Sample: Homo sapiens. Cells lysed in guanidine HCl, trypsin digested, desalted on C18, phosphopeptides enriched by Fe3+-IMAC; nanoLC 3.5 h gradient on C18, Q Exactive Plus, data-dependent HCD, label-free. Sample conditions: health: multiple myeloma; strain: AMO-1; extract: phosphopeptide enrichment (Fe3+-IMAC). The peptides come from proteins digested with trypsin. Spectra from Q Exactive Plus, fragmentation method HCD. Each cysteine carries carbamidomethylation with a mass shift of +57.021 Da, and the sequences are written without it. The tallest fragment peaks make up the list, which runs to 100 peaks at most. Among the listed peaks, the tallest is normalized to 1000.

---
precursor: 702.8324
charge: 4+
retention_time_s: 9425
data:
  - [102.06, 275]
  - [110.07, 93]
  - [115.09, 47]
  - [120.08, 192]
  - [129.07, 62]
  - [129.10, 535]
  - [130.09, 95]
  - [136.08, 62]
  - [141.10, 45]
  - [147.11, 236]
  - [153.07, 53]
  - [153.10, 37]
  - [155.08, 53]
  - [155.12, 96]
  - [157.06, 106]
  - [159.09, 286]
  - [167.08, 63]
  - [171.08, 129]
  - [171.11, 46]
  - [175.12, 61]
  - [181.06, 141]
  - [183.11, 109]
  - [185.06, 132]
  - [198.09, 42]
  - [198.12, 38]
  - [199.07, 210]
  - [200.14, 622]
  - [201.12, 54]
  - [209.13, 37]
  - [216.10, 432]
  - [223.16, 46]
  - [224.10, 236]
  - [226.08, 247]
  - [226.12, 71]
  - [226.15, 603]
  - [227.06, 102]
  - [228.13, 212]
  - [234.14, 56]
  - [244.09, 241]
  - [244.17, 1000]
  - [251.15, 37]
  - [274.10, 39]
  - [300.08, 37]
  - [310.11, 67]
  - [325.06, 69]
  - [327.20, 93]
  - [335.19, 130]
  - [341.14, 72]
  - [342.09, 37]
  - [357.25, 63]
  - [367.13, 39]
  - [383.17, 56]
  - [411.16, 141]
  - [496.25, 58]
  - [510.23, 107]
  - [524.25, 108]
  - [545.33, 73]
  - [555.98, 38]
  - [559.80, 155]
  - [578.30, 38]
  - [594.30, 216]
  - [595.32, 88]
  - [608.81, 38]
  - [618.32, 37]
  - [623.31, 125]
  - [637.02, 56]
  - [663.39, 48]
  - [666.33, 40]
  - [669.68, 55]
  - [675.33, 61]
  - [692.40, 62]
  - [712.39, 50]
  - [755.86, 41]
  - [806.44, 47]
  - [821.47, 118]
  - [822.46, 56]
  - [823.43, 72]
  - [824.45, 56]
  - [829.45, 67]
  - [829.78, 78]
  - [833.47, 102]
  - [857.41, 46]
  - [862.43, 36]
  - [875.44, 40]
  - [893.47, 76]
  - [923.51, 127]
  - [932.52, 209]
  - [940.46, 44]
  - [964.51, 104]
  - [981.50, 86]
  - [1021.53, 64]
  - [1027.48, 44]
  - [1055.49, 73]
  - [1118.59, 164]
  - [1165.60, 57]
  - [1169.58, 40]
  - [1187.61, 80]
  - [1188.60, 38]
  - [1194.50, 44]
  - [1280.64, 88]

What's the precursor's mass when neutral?
In daltons, 2807.300, from (m/z − 1.00728) × 4.

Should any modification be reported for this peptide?
Yes: phosphorylation on S15.

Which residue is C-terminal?
Lysine (K).

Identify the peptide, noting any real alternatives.
1. NEDGTWPRGPSTPKS[Phospho]PGASNFSTLPK, 0.95

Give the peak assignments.
102.06	Imm-E
120.08	Imm-F
129.10	y1-H2O+
130.09	y1-NH3+
147.11	y1+
159.09	Imm-W
216.10	a2+
226.08	b2-H2O+
226.12	int(PGA)
226.15	y2-H2O+
227.06	b2-NH3+
244.09	b2+
244.17	y2+
274.10	int(DGT)
327.20	int(TPK)
342.09	b3-NH3+
357.25	y3+
545.33	y5+
559.80	y11++
594.30	y12-H3PO4++
692.40	y6+
755.86	y14++
806.44	y7+
893.47	y8+
964.51	y9+
1021.53	y10+
1118.59	y11+
1187.61	y12-H3PO4+